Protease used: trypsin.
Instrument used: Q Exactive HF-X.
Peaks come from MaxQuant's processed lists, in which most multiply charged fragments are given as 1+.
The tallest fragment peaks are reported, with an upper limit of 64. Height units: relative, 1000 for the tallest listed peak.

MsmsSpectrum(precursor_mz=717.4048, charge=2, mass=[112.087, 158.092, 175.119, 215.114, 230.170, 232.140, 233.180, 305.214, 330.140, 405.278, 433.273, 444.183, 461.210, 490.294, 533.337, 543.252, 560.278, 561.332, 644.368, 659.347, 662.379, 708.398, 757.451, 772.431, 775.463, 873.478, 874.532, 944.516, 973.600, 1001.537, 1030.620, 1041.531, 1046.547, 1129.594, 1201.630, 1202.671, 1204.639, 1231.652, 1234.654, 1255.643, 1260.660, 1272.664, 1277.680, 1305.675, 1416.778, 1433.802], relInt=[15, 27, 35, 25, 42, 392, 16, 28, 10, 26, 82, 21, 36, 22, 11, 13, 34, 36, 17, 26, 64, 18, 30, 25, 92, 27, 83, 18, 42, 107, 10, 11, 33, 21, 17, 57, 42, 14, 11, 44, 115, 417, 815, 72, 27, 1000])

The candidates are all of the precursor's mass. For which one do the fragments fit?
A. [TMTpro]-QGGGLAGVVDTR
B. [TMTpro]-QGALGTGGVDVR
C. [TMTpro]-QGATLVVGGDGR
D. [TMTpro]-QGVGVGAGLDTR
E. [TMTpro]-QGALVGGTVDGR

C, namely [TMTpro]-QGATLVVGGDGR. Number of matched b and y ions: 5 for A, 7 for B, 18 for C, 6 for D and 9 for E.

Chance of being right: 99%
Peak labels: 112.087 immonium R-NH3, 158.092 y1-NH3, 175.119 y1, 215.114 y2-NH3, 232.140 y2, 305.214 tag ion, 330.140 y3-NH3, 405.278 a1, 433.273 b1, 444.183 y5-NH3, 461.210 y5, 490.294 b2, 533.337 a3, 543.252 y6-NH3, 560.278 y6, 561.332 b3, 644.368 b4-H2O, 659.347 y7, 662.379 b4, 708.398 precursor-H2O++, 757.451 b5-H2O, 772.431 y8, 775.463 b5, 873.478 y9, 874.532 b6, 944.516 y10, 973.600 b7, 1001.537 y11, 1030.620 b8, 1202.671 b10, 1433.802 precursor